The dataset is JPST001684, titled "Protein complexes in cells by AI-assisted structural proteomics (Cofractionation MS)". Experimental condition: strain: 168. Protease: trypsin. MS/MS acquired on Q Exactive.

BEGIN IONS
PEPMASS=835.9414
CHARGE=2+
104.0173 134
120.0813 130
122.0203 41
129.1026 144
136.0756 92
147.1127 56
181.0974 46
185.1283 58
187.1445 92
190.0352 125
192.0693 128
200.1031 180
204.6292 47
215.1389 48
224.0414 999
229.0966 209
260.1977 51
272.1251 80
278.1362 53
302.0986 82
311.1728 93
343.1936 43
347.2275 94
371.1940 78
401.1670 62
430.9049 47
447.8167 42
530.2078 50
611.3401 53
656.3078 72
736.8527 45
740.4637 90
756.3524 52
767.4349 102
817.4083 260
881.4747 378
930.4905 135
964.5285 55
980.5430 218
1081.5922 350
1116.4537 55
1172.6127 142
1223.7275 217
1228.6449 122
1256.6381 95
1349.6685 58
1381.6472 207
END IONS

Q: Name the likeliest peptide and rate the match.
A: LTNNFTVNGVTYSIK, 0.99

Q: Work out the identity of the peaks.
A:
120.0813	imm F
129.1026	y1-H2O
136.0756	imm Y
147.1127	y1
187.1445	a2
215.1389	b2
260.1977	y2
311.1728	b3-H2O
347.2275	y3
611.3401	y5
767.4349	y7
881.4747	y8
980.5430	y9
1081.5922	y10
1228.6449	y11

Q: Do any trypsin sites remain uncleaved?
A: It has none.

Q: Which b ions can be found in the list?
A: b2.